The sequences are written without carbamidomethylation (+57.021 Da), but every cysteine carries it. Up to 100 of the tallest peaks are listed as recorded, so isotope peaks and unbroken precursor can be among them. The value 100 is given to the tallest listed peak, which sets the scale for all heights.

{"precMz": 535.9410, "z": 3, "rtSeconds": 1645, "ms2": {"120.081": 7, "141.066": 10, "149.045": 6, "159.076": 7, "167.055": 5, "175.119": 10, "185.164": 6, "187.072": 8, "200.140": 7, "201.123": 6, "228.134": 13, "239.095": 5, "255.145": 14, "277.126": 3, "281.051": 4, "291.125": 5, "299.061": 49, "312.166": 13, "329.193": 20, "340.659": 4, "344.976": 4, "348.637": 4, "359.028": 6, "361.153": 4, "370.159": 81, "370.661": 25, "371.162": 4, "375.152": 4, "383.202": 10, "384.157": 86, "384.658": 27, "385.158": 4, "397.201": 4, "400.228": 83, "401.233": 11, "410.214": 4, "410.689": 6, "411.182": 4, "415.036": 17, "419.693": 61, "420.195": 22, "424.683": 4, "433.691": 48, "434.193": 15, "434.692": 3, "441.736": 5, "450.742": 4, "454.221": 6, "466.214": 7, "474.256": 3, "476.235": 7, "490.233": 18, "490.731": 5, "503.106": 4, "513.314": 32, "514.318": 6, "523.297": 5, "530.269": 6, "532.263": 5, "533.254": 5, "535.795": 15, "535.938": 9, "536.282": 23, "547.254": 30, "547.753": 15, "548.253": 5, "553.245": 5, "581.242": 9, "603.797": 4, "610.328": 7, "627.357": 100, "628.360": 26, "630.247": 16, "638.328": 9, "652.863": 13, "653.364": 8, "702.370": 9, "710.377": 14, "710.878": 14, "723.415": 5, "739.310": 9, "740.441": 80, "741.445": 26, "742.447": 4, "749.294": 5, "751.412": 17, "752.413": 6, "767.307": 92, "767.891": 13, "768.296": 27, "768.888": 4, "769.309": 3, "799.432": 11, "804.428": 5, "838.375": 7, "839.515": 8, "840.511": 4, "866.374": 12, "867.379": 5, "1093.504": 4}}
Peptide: ADDGRDHVLNIAGPR, 99%
Modified residues: none
Molecular formula: C66H108N24O23
Monoisotopic mass: 1604.8019 Da
Mass error: -0.5 ppm
Bonds covered: 11 of 14
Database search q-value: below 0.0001
Source protein: Uncharacterized protein (FRAAL5839, Q0RDJ8)
Residues: 100-114
Taxon: Frankia alni
Order taken from the database: G4-D6, G13-P14
What each peak is: 159.076 [a(2)], 175.119 [y(1)], 187.072 [b(2)], 200.140 [internal-LN-CO], 228.134 [internal-LN], 255.145 [y(2)-NH3], 312.166 [y(3)-NH3], 329.193 [y(3)], 375.152 [b(7)-H2O 2+], 383.202 [y(4)-NH3], 384.157 [b(7) 2+], 384.658 [b(7) 2+ M+1], 385.158 [b(7) 2+ M+2], 400.228 [y(4)], 401.233 [y(4) M+1], 424.683 [b(8)-H2O 2+], 433.691 [b(8) 2+], 434.193 [b(8) 2+ M+1], 434.692 [b(8) 2+ M+2], 466.214 [internal-GRDH], 490.233 [b(9) 2+], 490.731 [b(9) 2+ M+1], 513.314 [y(5)], 514.318 [y(5) M+1], 530.269 [prec-NH3 3+], 535.938 [prec 3+], 547.254 [b(10) 2+], 547.753 [b(10) 2+ M+1], 548.253 [b(10) 2+ M+2], 603.797 [b(11) 2+], 610.328 [y(6)-NH3], 627.357 [y(6)], 628.360 [y(6) M+1], 630.247 [b(6)], 652.863 [y(12) 2+], 653.364 [y(12) 2+ M+1], 710.377 [y(13) 2+], 710.878 [y(13) 2+ M+1], 723.415 [y(7)-NH3], 739.310 [a(7)], 740.441 [y(7)], 741.445 [y(7) M+1], 742.447 [y(7) M+2], 749.294 [b(7)-H2O], 767.307 [b(7)], 767.891 [y(14) 2+], 838.375 [a(8)], 839.515 [y(8)], 840.511 [y(8) M+1], 866.374 [b(8)], 867.379 [b(8) M+1], 1093.504 [b(10)]

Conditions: The biological source of the sample is Frankia alni ACN14a. Protein digestion was performed with trypsin. The experiment used Q Exactive as its mass spectrometer.